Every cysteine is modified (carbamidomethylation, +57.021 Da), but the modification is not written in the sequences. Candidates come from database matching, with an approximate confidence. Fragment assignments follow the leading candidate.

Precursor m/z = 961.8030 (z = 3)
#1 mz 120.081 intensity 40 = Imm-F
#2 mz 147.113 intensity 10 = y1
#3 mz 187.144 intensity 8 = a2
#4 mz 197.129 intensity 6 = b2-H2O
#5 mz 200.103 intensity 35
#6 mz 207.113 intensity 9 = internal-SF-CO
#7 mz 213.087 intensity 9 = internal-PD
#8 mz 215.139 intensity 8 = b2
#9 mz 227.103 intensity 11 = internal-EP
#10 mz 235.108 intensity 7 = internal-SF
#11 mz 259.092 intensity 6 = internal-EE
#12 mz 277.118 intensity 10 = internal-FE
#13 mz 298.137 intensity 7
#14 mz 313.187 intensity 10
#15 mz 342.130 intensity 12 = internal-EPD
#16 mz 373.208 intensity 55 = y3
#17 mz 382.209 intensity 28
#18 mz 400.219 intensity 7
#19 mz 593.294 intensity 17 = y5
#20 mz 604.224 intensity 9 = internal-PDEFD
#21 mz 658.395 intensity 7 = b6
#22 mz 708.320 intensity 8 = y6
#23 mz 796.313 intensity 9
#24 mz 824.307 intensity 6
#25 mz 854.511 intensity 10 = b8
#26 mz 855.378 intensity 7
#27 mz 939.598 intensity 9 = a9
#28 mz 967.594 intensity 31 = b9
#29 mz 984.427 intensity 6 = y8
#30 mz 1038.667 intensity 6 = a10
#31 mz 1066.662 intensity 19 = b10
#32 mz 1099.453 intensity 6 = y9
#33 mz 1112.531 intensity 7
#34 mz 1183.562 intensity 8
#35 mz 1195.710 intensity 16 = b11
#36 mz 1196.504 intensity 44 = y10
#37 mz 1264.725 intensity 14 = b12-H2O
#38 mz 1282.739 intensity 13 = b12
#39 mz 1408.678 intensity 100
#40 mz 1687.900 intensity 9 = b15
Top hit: LTSSLRPVIVESFEEPDEFDGYPEK (prob. 99%)
Modified residues: none; Monoisotopic mass: 2882.3862 Da; Matched intensity: 65%; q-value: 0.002; Observed mass: 2882.387 Da; Specificity: one end was not made by the enzyme; Order not fixed by the main ion series: L1-T2, S3-R6, P7-V8, F13-E15, E18-F19, G21-Y22, P23-E24

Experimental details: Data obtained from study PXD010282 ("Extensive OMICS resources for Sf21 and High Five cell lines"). The study's record names Spodoptera frugiperda and Trichoplusia ni. Conditions of this sample: strain: Sf21; material: cells; extract: tryptic peptides, high pH reversed-phase prefractionated; method: MaxQuant Andromeda peak list, HCD FTMS. Digestion protease: trypsin. The software merged each recognised isotope cluster into one peak at charge 1.